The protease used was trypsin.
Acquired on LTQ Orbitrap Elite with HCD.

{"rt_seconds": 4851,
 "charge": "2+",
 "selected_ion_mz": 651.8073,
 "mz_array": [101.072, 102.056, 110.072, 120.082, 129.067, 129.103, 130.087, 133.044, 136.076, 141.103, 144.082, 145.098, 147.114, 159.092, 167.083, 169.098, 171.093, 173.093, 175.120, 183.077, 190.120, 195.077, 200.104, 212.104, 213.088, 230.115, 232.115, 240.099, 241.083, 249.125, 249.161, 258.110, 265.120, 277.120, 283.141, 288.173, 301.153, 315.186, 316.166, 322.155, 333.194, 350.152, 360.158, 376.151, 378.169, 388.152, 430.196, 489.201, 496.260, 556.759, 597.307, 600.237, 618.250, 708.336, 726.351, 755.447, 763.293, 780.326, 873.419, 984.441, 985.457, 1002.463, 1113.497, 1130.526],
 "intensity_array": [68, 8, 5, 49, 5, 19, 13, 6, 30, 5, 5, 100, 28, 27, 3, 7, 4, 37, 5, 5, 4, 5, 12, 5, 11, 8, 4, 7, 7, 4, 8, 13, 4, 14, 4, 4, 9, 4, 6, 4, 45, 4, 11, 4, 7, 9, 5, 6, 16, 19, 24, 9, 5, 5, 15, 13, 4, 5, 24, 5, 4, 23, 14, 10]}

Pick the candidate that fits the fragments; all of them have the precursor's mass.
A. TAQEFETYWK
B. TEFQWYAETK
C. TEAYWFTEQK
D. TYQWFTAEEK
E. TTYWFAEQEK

TAQEFETYWK, choice A. In terms of matched b and y ions, the counts are 11 for A, 2 for B, 1 for C, 2 for D and 1 for E.

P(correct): 99%
Fragment matches: immonium Q = 101.072, immonium E = 102.056, immonium F = 120.082, y1-H2O = 129.103, y1-NH3 = 130.087, immonium Y = 136.076, a2 = 145.098, y1 = 147.114, immonium W = 159.092, b2 = 173.093, int(AQ) = 200.104, int(QE-CO) = 230.115, int(QE-H2O) = 240.099, int(EF-CO) = 249.125, int(QE) = 258.110, int(TY) = 265.120, int(EF) = 277.120, b3-H2O = 283.141, b3 = 301.153, y2-H2O = 315.186, y2-NH3 = 316.166, int(YW-CO) = 322.155, y2 = 333.194, int(YW) = 350.152, int(FET-H2O) = 360.158, int(FET) = 378.169, b4 = 430.196, y3 = 496.260, y8-H2O 2+ = 556.759, y4 = 597.307, y5-H2O = 708.336, y5 = 726.351, y6 = 873.419, y7 = 1002.463, y8-NH3 = 1113.497, y8 = 1130.526